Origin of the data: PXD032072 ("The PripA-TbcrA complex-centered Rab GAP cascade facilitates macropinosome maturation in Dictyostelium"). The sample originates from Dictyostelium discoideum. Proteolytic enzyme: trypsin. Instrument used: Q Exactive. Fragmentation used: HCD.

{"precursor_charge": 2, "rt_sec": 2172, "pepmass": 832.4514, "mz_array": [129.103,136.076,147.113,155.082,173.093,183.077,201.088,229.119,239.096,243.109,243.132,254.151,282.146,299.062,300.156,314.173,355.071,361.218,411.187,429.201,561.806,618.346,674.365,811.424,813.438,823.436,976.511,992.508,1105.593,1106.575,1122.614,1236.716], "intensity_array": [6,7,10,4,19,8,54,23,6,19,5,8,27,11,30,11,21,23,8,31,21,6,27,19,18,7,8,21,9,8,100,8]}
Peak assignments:
| m/z | ion |
|---|---|
| 147.113 | y_1 |
| 674.365 | y_5 |
| 811.424 | y_6 |
| 1122.614 | y_9 |
| 561.806 | y_9^2 |
| 618.346 | y_10^2 |
| 201.088 | b_2 |
| 300.156 | b_3 |
| 429.201 | b_4 |
| 129.103 | y_1-18 |
| 1105.593 | y_9-17 |
| 183.077 | b_2-18 |
| 282.146 | b_3-18 |
| 411.187 | b_4-18 |
| 173.093 | a_2 |
| 823.436 | parent-18^2 |
| 229.119 | int(VE) |
| 136.076 | immonium Y |
Top candidate: EAVELPLTHHNLYK
ID confidence: 0.99
Not ruled out: -
Modifications: none
Chemical formula: C76H118N20O22
Calculated monoisotopic mass: 1662.8730 Da
Matched intensity: 71%
Order not fixed by the main ion series: E1-A2, P6-T8, H10-Y13